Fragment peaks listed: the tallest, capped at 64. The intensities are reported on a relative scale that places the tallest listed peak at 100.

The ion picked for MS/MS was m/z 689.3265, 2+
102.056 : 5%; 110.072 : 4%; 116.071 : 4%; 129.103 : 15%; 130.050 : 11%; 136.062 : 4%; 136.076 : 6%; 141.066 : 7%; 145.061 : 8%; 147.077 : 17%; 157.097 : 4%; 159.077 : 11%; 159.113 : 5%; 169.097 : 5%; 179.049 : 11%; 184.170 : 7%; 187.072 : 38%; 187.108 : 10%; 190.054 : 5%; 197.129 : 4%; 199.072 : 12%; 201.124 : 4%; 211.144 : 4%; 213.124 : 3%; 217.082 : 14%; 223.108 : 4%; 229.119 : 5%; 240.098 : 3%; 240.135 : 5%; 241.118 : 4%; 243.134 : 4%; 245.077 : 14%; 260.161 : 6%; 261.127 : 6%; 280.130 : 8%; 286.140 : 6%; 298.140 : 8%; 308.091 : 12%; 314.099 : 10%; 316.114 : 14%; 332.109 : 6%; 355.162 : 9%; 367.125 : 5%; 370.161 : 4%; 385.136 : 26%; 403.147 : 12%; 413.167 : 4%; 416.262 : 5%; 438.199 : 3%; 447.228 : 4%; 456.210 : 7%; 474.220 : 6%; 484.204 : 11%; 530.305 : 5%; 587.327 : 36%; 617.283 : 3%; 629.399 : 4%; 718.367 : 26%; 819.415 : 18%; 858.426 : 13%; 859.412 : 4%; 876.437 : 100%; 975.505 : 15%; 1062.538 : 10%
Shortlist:
- ADESVGTMGNRLQ (confidence 0.99)
Elemental formula: C54H92N18O22S | Theoretical neutral mass: 1376.6354 Da | Precursor mass error: +2.2 ppm | Share of listed intensity explained: 72% | Bond coverage: 11 of 12 | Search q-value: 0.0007 | From protein: Fructose-bisphosphate aldolase B (Aldob, Q91Y97) | Observed mass: 1376.638 Da | Residues the ladder does not order: A1-D2
Peak assignments: immonium E = 102.056, int(VG-CO) = 129.103, y1-NH3 = 130.050, y1 = 147.077, int(VG) = 157.097, a2 = 159.077, int(SV-CO) = 159.113, int(SV-H2O) = 169.097, b2 = 187.072, int(SV) = 187.108, int(ES-H2O) = 199.072, int(ES) = 217.082, y2-NH3 = 243.134, int(DE) = 245.077, y2 = 260.161, int(DES-H2O) = 314.099, b3 = 316.114, int(DES) = 332.109, b4-H2O = 385.136, b4 = 403.147, y3 = 416.262, b5-H2O = 484.204, y4 = 530.305, y5 = 587.327, y6 = 718.367, y7 = 819.415, y8-H2O = 858.426, y8-NH3 = 859.412, y8 = 876.437, y9 = 975.505, y10 = 1062.538

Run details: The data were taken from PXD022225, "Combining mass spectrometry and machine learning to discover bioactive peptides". The sample was sourced from Mus musculus. Enzyme: none (no digestion step). The technique used to fragment the peptides was HCD.